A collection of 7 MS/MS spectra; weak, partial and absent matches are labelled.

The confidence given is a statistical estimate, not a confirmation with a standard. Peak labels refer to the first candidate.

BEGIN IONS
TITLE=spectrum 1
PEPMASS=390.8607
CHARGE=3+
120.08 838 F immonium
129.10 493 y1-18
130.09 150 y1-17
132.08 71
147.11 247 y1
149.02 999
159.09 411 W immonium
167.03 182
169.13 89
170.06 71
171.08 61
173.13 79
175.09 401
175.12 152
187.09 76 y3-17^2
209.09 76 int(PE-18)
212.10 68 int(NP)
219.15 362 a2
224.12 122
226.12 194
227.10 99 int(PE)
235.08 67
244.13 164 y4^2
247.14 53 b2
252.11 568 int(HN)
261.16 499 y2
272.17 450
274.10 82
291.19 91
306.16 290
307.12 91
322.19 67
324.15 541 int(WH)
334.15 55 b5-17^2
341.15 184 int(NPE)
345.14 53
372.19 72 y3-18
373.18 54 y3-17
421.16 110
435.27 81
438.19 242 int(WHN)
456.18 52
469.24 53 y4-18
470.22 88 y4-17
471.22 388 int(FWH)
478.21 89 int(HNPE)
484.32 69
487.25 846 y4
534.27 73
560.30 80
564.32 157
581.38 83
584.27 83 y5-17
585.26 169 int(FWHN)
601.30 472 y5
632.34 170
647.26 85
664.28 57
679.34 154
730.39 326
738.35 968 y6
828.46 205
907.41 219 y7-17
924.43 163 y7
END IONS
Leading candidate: VFWHNPENK
Conf.: very strong
Also possible: n/a
PTMs: none
Elemental formula: C55H75N15O14
Calculated monoisotopic mass: 1169.5618 Da
Matched intensity: 62%

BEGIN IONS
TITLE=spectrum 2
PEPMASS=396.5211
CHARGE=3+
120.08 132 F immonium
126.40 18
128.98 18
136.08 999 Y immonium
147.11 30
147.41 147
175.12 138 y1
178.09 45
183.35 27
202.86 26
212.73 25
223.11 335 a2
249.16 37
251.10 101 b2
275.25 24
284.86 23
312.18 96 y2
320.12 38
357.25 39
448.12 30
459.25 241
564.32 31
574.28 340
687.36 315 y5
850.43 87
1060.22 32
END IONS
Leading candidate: YSYSEFVHR
Conf.: weak
Also possible: n/a

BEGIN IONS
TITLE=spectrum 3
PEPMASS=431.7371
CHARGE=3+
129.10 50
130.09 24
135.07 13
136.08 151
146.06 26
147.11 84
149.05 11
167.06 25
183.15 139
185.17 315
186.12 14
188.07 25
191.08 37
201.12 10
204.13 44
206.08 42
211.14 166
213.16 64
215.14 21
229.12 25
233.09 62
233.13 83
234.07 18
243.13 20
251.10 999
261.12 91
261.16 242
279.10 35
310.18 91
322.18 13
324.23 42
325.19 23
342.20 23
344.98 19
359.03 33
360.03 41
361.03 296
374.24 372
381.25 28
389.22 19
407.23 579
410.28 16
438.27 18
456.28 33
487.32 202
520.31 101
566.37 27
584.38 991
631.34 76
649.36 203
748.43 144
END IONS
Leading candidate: unassigned

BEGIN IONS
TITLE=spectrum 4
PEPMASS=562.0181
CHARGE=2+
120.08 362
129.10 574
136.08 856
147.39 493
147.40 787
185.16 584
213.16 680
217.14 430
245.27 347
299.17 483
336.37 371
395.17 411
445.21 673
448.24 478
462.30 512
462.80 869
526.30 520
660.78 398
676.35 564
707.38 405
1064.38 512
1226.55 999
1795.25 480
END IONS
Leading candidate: unknown

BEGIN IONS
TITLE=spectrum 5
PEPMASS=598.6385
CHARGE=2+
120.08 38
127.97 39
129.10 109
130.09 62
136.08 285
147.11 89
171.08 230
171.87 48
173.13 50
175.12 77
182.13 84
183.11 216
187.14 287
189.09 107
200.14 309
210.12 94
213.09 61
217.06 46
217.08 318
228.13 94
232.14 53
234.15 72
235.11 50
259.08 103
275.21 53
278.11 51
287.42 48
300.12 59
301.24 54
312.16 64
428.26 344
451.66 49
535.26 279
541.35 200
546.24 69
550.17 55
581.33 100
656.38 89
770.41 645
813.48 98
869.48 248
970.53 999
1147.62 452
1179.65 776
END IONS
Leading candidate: not identified

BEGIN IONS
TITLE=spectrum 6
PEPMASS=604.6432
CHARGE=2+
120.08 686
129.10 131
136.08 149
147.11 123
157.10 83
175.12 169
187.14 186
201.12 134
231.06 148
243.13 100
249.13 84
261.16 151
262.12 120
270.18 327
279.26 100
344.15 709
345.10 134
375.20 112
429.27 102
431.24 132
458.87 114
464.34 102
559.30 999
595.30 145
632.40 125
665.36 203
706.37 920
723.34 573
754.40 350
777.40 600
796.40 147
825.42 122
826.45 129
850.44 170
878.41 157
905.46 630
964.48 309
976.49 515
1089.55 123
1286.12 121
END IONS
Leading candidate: not identified

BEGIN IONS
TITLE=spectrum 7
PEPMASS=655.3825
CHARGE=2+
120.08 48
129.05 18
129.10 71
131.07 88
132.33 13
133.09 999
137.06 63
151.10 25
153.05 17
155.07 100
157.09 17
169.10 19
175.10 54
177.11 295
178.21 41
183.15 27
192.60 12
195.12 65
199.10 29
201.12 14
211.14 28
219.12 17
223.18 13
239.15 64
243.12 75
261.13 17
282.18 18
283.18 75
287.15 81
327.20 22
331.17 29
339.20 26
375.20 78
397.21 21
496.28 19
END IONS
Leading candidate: not identified

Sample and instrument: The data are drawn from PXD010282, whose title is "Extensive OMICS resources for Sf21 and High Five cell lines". Species in the dataset: Spodoptera frugiperda and Trichoplusia ni. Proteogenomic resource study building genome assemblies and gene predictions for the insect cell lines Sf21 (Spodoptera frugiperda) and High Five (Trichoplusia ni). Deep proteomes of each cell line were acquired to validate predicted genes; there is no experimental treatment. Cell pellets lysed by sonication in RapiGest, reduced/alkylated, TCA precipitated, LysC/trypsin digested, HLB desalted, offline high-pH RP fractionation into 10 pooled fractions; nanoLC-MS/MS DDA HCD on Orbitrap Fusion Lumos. The protease used was trypsin. Charge deconvolution was applied to those fragments whose charge was readable.